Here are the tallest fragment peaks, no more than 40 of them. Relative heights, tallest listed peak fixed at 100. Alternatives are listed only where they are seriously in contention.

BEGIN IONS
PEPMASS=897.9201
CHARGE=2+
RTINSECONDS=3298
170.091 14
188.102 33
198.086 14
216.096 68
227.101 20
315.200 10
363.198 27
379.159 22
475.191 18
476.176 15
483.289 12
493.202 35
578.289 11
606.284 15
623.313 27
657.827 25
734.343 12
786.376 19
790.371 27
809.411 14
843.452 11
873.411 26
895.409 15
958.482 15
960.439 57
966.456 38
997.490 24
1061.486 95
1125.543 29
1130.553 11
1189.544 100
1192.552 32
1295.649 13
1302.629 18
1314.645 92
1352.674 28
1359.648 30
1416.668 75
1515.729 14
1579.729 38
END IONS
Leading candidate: [Carbamidomethyl]-SAYGGLQTSSYLM[Oxidation]STR
Estimated confidence: low
Neutral mass: 1793.826 Da
Labelled peaks: 363.198: y3, 623.313: y5, 786.376: y6, 873.411: y7, 960.439: y8, 1061.486: y9, 1189.544: y10, 1302.629: y11, 1359.648: y12, 1416.668: y13, 1579.729: y14, 790.371: y14(2+), 216.096: b2, 379.159: b3, 493.202: b5, 606.284: b6, 734.343: b7, 809.411: y7-CH4SO, 997.490: y9-CH4SO, 1125.543: y10-CH4SO, 1295.649: y12-CH4SO, 1352.674: y13-CH4SO, 1515.729: y14-CH4SO, 198.086: b2-H2O, 475.191: b5-H2O, 188.102: a2, 578.289: a6

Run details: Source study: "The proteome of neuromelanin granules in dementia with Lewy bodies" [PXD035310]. Species: Homo sapiens. Proteolytic enzyme: trypsin. Spectra were acquired by HCD fragmentation; the instrument was Orbitrap Fusion Lumos.